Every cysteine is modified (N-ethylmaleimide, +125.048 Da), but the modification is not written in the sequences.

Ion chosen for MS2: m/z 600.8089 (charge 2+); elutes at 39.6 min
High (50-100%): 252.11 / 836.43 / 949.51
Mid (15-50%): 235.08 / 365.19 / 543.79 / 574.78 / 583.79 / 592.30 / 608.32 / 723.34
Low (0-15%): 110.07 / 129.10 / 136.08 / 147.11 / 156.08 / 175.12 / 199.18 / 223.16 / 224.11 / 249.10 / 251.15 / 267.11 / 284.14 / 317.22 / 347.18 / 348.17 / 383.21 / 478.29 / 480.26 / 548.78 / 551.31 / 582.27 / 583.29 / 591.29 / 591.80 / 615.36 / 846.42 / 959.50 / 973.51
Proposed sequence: NHLIDQFGTR
Est. probability: 99%
Runners-up: n/a
PTMs: none
Formula: C52H81N17O16
Monoisotopic mass: 1199.6047 Da
Mass error: -1.2 ppm
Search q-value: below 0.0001
Neutral mass: 1199.603 Da
Termini: one end was not made by the enzyme
Order taken from the database: F7-T9
Peaks accounted for:
imm H	110.07
y1	175.12
internal HL-CO	223.16
a2	224.11
b2-NH3	235.08
internal HL	251.15
b2	252.11
b3-H2O	347.18
b3-NH3	348.17
b3	365.19
y4	480.26
y9^2+	543.79
y5-NH3	591.29
precursor-H2O^2+	591.80
precursor-NH3^2+	592.30
y5	608.32
y6	723.34
y7	836.43
y8	949.51

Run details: Species in the dataset: Yarrowia lipolytica and Rhodotorula toruloides. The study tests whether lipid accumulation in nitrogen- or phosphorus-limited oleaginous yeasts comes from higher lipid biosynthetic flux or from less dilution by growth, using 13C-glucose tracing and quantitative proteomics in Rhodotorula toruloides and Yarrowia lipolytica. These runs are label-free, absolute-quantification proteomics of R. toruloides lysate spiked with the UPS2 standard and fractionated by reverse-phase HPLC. Sample conditions: strain: IFO0880; material: cells; method: label-free data-dependent acquisition, Orbitrap Fusion Lumos. Peptides were generated by digestion with trypsin. MS/MS fragmentation: HCD.